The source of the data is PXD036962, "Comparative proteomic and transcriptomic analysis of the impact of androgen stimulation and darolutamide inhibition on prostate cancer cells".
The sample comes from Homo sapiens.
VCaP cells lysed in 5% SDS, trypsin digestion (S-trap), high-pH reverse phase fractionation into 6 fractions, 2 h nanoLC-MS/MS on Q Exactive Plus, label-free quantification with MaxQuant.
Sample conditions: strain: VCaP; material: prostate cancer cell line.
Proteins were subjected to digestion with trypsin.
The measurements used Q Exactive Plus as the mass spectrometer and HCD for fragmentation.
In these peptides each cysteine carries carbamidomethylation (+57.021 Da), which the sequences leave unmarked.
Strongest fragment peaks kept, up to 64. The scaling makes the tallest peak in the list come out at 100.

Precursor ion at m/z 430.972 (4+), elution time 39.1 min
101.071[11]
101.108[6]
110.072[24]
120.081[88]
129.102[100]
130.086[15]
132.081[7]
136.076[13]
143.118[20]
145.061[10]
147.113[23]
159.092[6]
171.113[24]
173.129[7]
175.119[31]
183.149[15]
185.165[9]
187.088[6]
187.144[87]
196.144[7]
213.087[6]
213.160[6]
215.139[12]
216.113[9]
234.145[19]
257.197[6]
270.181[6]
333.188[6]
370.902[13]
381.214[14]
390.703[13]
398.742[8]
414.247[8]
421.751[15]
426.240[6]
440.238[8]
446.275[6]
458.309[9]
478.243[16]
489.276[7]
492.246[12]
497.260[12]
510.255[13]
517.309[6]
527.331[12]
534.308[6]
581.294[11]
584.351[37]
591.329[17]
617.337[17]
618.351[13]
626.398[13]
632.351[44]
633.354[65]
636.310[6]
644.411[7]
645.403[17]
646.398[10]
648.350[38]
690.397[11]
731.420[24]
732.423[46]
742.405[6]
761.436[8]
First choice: KKHPDSSVNFAEFSK
Assignment confidence: 99%
Backbone bonds with an ion: 9 of 14
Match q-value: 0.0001
Protein match: High mobility group protein B2 (HMGB2, P26583)
Residues: 29-43
Organism: Homo sapiens
Residues the ladder does not order: H3-S7
Ion assignments: b2++ at 129.102 | imm F at 120.081 | imm H at 110.072 | y1 at 147.113 | y2 at 234.145 | y1-NH3 at 130.086 | y3 at 381.214 | b7++ at 390.703 | y4 at 510.255 | y4-H2O at 492.246 | b9++ at 497.260 | y5 at 581.294 | b8++ at 440.238 | a1 at 101.108 | b2 at 257.197
Probable second peptide in the scan: VAVLVM(+15.99)GR [z=2] - b2 at 171.113 | y1 at 175.119 | b3 at 270.181 | y4 at 478.243 | y5 at 591.329 | y6 at 690.397 | y7 at 761.436